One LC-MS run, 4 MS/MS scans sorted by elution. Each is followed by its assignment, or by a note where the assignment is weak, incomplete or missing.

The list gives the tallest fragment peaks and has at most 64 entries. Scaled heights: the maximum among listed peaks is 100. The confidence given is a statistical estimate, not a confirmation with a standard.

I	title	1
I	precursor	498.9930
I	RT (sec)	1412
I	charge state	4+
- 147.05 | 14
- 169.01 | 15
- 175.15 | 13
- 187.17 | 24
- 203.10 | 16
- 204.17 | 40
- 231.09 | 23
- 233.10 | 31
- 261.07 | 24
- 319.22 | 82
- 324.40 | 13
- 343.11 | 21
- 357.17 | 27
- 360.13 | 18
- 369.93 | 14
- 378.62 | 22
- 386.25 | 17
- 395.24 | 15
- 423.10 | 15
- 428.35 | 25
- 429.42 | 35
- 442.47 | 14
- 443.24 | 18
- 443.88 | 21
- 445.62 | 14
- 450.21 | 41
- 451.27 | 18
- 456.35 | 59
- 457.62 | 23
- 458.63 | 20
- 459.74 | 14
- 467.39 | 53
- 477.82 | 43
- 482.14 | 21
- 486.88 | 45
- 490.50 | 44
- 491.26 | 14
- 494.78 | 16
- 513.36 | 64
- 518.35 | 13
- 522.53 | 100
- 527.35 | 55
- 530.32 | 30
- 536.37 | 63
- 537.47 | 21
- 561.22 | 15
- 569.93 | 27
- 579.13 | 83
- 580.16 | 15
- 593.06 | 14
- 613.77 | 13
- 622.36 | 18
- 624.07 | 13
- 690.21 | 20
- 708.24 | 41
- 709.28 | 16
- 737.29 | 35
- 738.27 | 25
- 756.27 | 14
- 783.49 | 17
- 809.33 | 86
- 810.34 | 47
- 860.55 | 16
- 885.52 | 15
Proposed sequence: RAEVGKDESVITEEMN[Deamidated]GK
Assignment confidence: firm
PTMs: deamidation on N16 | Calculated monoisotopic mass: 1991.9470 Da | Mass error: -2.0 ppm | Protein: Band 4.1-like protein 2 (Epb41l2, O70318) | Residues whose order the peaks leave open: R1-E3, K6-D7
Fragment matches:
147.05 y1
204.17 y2
319.22 y3
450.21 y4
579.13 y5
708.24 y6
809.33 y7
357.17 b3
456.35 b4
513.36 b5
756.27 b7
885.52 b8
443.24 b8^2
486.88 b9^2
536.37 b10^2
593.06 b11^2
429.42 b12^3
561.22 y5-H2O
580.16 y5 isotope
709.28 y6 isotope
810.34 y7 isotope

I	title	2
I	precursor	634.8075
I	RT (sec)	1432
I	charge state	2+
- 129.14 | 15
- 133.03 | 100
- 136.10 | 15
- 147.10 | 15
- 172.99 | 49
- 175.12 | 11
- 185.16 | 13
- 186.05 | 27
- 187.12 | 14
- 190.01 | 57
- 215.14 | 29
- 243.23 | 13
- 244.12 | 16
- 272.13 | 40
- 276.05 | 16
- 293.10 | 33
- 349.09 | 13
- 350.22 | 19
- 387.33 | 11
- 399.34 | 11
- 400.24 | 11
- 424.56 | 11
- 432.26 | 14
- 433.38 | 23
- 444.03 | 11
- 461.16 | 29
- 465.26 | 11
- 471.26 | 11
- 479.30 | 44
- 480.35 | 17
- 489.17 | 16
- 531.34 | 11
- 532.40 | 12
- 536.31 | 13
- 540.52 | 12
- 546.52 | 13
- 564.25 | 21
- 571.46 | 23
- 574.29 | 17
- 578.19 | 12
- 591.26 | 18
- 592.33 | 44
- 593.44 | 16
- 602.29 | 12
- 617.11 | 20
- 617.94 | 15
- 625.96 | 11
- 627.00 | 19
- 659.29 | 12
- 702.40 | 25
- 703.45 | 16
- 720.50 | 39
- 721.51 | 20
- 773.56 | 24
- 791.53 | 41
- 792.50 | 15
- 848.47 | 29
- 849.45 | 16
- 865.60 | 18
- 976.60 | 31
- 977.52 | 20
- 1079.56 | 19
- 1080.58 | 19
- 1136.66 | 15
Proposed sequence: EIVHIQAGQCGN
Assignment confidence: tentative
Lower-ranked matches: EIVHLQAGQCGN - tentative
Fragment matches, taking the likeliest candidate:
133.03 y1
190.01 y2
293.10 y3
243.23 b2
479.30 b4
592.33 b5
720.50 b6
791.53 b7
848.47 b8
976.60 b9
1079.56 b10
1136.66 b11
276.05 y3-NH3
574.29 b5-H2O
702.40 b6-H2O
215.14 a2
461.16 y5-NH3 or b4-H2O
625.96 parent-H2O^2
480.35 b4 isotope
593.44 b5 isotope
721.51 b6 isotope
792.50 b7 isotope
849.45 b8 isotope
977.52 b9 isotope

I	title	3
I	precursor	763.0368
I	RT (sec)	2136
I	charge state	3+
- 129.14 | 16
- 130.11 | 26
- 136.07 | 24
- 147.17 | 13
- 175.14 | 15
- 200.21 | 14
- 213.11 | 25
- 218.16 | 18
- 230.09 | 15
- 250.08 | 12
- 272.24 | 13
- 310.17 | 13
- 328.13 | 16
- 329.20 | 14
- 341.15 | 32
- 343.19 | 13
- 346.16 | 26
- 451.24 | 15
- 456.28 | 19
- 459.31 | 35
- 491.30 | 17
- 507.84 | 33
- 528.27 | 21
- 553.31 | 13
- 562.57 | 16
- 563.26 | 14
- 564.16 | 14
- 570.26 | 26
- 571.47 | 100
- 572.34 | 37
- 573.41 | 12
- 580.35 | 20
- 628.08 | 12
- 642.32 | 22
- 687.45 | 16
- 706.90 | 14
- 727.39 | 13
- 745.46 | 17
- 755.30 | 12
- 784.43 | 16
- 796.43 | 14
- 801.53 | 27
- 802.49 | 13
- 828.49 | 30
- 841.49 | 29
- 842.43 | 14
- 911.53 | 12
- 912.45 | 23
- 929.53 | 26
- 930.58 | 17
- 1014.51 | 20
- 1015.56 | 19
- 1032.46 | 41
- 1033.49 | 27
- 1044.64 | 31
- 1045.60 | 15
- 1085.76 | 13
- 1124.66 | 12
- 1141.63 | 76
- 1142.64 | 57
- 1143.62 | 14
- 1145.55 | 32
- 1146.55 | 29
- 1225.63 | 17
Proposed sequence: NYLHNWTCLPDQNDIIQAK as its M+1 isotope
Assignment confidence: firm
PTMs: none | Calculated monoisotopic mass: 2285.0899 Da | Protein: Nebulin (Neb, A0A571BF58) | Residues whose order the peaks leave open: N1-H4, T7-C8, D14-I15
Fragment matches:
147.17 y1
218.16 y2
346.16 y3
459.31 y4
687.45 y6
801.53 y7
929.53 y8
1044.64 y9
1141.63 y10
571.47 y10^2
628.08 y11^2
528.27 b4
642.32 b5
828.49 b6
1032.46 b8
1145.55 b9
129.14 y1-H2O
130.11 y1-NH3
200.21 y2-H2O
784.43 y7-NH3
1014.51 b8-H2O
250.08 a2
911.53 y8-H2O or b7-H2O
912.45 b7-NH3 or y8-NH3
136.07 imm Y
802.49 y7 isotope
930.58 y8 isotope
1033.49 b8 isotope
1045.60 y9 isotope
1142.64 y10 isotope
1146.55 b9 isotope

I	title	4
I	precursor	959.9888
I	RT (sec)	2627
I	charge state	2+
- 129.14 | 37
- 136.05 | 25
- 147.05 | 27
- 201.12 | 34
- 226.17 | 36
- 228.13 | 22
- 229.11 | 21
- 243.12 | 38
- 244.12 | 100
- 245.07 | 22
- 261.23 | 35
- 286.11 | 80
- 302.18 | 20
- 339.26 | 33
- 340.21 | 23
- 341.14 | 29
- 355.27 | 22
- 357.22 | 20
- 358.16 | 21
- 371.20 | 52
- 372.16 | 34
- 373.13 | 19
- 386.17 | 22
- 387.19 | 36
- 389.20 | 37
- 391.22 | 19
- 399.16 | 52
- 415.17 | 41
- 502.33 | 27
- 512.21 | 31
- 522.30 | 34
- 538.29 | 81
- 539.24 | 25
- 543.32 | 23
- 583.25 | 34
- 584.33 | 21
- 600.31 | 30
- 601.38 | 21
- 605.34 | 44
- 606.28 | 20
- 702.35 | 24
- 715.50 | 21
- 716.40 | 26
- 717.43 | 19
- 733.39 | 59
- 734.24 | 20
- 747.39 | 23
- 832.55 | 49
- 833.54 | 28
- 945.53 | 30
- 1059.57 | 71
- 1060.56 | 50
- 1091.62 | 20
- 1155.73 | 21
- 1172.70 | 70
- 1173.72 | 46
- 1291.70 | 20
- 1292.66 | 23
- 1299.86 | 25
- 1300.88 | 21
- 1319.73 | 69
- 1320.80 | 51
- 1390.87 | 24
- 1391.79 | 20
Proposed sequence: GDLENAFLNLVQCIQNK
Assignment confidence: firm
PTMs: none | Calculated monoisotopic mass: 1917.9618 Da | Mass error: +0.6 ppm | Protein: Annexin A2 (Anxa2, P07356) | Residues whose order the peaks leave open: G1-L3
Fragment matches:
147.05 y1
261.23 y2
389.20 y3
502.33 y4
605.34 y5
733.39 y6
832.55 y7
945.53 y8
1059.57 y9
1172.70 y10
1319.73 y11
1390.87 y12
286.11 b3
415.17 b4
600.31 b6
747.39 b7
129.14 y1-H2O
243.12 y2-H2O
371.20 y3-H2O
716.40 y6-NH3
1155.73 y10-NH3
512.21 b5-NH3
583.25 b6-NH3
387.19 a4
606.28 y5 isotope
734.24 y6 isotope
833.54 y7 isotope
1060.56 y9 isotope
1173.72 y10 isotope
1320.80 y11 isotope
1391.79 y12 isotope

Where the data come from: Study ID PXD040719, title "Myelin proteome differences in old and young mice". Sample origin: Mus musculus. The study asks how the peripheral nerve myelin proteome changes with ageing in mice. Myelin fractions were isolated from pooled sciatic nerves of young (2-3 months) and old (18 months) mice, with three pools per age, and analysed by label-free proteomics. Cleaved with trypsin. Instrument: Orbitrap Fusion Lumos, HCD. The fragment scans are low resolution (about ±0.5 m/z).